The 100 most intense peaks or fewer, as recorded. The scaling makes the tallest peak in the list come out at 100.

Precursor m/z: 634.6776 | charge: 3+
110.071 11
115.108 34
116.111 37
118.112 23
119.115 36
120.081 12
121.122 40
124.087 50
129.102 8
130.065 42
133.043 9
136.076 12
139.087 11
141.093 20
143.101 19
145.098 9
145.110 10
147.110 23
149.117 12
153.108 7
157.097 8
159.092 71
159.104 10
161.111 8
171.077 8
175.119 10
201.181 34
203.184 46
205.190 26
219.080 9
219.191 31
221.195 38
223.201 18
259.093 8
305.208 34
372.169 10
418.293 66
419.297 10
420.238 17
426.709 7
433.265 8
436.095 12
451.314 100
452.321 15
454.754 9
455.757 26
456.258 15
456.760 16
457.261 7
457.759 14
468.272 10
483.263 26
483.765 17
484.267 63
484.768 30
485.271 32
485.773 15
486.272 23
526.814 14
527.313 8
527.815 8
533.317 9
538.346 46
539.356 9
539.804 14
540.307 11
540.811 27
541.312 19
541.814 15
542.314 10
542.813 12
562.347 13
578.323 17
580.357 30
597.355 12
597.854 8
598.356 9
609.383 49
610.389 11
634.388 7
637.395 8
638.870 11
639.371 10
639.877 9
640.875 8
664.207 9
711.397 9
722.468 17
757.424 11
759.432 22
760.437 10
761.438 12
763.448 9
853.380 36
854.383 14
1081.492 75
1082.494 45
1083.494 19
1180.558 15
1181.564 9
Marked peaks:
y_1 +K[iTRAQ8plex]	451.314
y_2 +S	538.346
y_3 +A	609.383
y_4 +L	722.468
b_1 +[iTRAQ8plex]-I	418.293
b_2 +C[Carbamidomethyl]	578.323
b_4 +C[Carbamidomethyl]D	853.380
b_6 +LD	1081.492
b_7 +V	1180.558
int(C[Carbamidomethyl]C[Carbamidomethyl]D)	436.095
Imm-C(cam)	133.043
reporter	115.108
reporter	116.111
reporter	118.112
reporter	119.115
reporter	121.122
b_1 isotope	419.297
y_1 isotope	452.321
y_3 isotope	610.389
b_4 isotope	854.383
b_6 isotope	1082.494
b_6 2nd isotope	1083.494
b_7 isotope	1181.564
Candidates, best first:
  [iTRAQ8plex]-IC[Carbamidomethyl]C[Carbamidomethyl]DLDVLASK[iTRAQ8plex] [confident]
PTMs: an iTRAQ 8-plex tag on the N-terminus, carbamidomethylation on C2, carbamidomethylation on C3 and an iTRAQ 8-plex tag on K11 | Precursor error: -5.4 ppm | Bonds covered: 8 of 10 | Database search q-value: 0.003 | Residues the ladder does not order: C3-D4, L5-D6

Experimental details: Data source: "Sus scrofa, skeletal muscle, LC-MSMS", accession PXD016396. Source organism: Sus scrofa domesticus. Conditions of this sample: run type: fraction series; strain: Duroc x Landrace x Large White crossbred; material: longissimus dorsi skeletal muscle; multiplexed diets: control (1.31% lysine), lysine deficiency (0.83% lysine), lysine rescue, pooled reference; fraction: 14. Cleaved with trypsin. For these measurements the instrument was Orbitrap Fusion and fragmentation was done by HCD.